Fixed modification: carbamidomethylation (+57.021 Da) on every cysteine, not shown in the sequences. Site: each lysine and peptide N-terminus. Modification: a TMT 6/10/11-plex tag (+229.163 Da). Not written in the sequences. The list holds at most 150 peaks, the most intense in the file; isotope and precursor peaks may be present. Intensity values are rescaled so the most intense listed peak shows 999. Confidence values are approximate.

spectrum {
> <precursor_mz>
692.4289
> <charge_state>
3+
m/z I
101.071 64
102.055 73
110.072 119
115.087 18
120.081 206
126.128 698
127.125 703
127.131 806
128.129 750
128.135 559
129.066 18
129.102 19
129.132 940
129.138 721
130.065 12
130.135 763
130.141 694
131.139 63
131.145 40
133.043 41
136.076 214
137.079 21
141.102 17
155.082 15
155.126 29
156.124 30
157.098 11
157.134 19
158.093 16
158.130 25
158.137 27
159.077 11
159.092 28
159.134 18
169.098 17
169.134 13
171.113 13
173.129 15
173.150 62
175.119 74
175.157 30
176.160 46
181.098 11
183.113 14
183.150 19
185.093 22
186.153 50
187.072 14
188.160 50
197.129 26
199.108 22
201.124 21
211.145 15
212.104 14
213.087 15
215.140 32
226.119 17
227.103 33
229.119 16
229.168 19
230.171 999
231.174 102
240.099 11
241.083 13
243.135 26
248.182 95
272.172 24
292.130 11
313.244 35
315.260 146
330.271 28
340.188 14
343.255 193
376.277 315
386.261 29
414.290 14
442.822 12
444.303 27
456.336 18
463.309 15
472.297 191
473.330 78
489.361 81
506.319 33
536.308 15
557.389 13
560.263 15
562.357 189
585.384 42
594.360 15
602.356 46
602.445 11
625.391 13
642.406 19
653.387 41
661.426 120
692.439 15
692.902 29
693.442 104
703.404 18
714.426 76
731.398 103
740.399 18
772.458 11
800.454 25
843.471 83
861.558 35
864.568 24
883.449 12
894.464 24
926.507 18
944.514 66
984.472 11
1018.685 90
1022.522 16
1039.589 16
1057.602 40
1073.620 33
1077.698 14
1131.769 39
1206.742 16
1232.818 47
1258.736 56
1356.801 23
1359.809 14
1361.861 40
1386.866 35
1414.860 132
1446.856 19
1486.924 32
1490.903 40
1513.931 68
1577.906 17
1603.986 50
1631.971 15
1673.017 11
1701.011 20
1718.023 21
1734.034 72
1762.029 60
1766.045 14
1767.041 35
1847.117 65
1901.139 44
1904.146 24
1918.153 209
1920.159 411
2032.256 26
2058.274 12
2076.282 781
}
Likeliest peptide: IELEETIKVWK (almost certain)
Calculated monoisotopic mass: 2074.2647 Da
Explained intensity: 67%
Cleavages seen: 10 of 10
Species: Homo sapiens
Residues whose order the peaks leave open: none
Fragment annotation: 102.055 -> immonium E, 126.128 -> reporter, 127.125 -> reporter, 127.131 -> reporter, 128.129 -> reporter, 128.135 -> reporter, 129.132 -> reporter, 129.138 -> reporter, 130.135 -> reporter, 130.141 -> reporter, 131.139 -> reporter, 131.145 -> reporter, 159.092 -> immonium W, 230.171 -> cleaved tag, 231.174 -> cleaved tag iso1, 315.260 -> a1, 343.255 -> b1, 376.277 -> y1, 444.303 -> a2, 472.297 -> b2, 557.389 -> a3, 562.357 -> y2, 585.384 -> b3, 661.426 -> y3, 714.426 -> b4, 843.471 -> b5, 926.507 -> b6-18, 944.514 -> b6, 1018.685 -> y4, 1039.589 -> b7-18, 1057.602 -> b7, 1131.769 -> y5, 1232.818 -> y6, 1361.861 -> y7, 1386.866 -> a8, 1414.860 -> b8, 1490.903 -> y8, 1513.931 -> b9, 1603.986 -> y9

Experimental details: The sample was prepared from Homo sapiens. The sample: strain: iPSC line with NKX2-1 GFP and SFTPC tdTomato reporters; material: iPSC-derived alveolar epithelial type 2 cells; genotype: doxycycline-inducible KRAS G12D in AAVS1; extract: whole proteome; tmt mix: doxycycline vs vehicle. Digestion was done with trypsin. Data were collected on Q Exactive HF-X. Where isotope peaks gave a fragment's charge, it was converted to its singly charged m/z.